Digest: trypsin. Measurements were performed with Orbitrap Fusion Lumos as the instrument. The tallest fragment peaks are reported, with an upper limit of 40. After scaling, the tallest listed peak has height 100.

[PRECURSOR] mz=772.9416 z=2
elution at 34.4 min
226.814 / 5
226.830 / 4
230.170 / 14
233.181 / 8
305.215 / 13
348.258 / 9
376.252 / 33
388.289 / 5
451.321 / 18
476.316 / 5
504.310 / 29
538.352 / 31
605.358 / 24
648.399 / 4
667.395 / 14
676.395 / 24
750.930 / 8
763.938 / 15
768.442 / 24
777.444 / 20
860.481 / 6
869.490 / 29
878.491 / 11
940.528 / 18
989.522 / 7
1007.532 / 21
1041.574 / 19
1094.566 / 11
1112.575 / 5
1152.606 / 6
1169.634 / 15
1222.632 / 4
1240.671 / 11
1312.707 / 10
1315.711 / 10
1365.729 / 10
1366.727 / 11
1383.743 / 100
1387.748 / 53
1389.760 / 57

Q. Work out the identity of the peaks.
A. 451.321 [y1], 538.352 [y2], 667.395 [y3], 768.442 [y4], 869.490 [y5], 940.528 [y6], 1041.574 [y7], 1169.634 [y8], 376.252 [b1], 504.310 [b2], 605.358 [b3], 676.395 [b4], 777.444 [b5], 878.491 [b6], 1007.532 [b7], 1094.566 [b8], 1152.606 [y8-NH3], 860.481 [b6-H2O], 989.522 [b7-H2O], 348.258 [a1], 476.316 [a2], 648.399 [a4], 763.938 [p-H2O++], 305.215 [whole tag]

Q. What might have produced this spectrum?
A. (tmtpro)-AQTATTESK(tmtpro)
Probability correct: 0.99

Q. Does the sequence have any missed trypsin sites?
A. There are none.

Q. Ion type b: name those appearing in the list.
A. b1, b2, b3, b4, b5, b6, b7 and b8.

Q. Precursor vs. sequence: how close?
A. With a calculated m/z of 772.9424, the error comes to -1.1 ppm.